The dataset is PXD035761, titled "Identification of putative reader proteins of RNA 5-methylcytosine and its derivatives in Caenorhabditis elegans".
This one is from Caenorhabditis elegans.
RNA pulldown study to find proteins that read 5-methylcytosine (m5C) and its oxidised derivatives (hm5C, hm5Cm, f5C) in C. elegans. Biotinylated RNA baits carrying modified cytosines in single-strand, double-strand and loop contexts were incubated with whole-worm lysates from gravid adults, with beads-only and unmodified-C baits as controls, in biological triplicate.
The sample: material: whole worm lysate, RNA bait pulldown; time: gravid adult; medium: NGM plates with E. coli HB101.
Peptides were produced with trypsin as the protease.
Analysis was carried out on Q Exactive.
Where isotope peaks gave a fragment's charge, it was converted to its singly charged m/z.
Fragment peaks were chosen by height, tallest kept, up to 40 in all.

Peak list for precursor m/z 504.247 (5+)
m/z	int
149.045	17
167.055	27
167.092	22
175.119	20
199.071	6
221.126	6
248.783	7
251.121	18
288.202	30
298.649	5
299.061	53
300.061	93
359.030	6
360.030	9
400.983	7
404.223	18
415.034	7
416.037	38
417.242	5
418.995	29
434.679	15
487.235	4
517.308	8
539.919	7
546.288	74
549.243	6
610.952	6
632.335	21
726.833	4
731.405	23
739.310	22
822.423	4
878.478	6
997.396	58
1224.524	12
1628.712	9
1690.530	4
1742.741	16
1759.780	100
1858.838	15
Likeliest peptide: RSQDHDEEINNLH(cam)NVIEELR - likely
Neutral mass: 2516.199 Da
Peak annotations: 175.119 = y_1 | 288.202 = y_2 | 417.242 = y_3 | 434.679 = b_7 2+ | 546.288 = y_4 | 549.243 = b_13 3+ | 739.310 = b_6 | 997.396 = b_8 | 1224.524 = b_10 | 1628.712 = b_13-NH3 | 1742.741 = b_14-NH3 | 1759.780 = b_14 | 1858.838 = b_15